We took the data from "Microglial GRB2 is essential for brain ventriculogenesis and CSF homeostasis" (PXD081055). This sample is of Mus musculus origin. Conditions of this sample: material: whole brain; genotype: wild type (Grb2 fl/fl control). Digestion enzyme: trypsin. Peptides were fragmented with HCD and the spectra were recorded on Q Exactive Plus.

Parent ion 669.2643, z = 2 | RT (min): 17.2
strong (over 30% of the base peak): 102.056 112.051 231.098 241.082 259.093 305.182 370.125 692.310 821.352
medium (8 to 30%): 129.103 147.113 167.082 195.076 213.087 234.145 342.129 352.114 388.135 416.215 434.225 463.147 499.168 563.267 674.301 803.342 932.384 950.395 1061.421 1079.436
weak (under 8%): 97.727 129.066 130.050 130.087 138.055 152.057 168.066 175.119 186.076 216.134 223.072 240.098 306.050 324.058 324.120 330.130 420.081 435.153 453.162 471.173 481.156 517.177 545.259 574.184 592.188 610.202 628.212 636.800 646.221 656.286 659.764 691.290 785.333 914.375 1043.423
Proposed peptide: EEEEEEEEASK
Conf.: 99%
Mods: none
Molecular formula: C52H80N12O29
Calculated monoisotopic mass: 1336.5154 Da
Share of listed intensity explained: 73%
Bond coverage: 9 of 10
Observed mass: 1336.514 Da
Stretches of unproven order: none
Interpreted peaks:
- y1+, 147.113
- y2+, 234.145
- y3+, 305.182
- y4+, 434.225
- y5+, 563.267
- y6+, 692.310
- y7+, 821.352
- y8+, 950.395
- y9+, 1079.436
- b2+, 259.093
- b3+, 388.135
- b4+, 517.177
- b5+, 646.221
- y1-H2O+, 129.103
- y1-NH3+, 130.087
- y2-H2O+, 216.134
- y4-H2O+, 416.215
- y5-H2O+, 545.259
- y6-H2O+, 674.301
- y7-H2O+, 803.342
- y8-H2O+, 932.384
- y9-H2O+, 1061.421
- b2-H2O+, 241.082
- b3-H2O+, 370.125
- b4-H2O+, 499.168
- b5-H2O+, 628.212
- a1+, 102.056
- a2+, 231.098
- int EEA, 330.130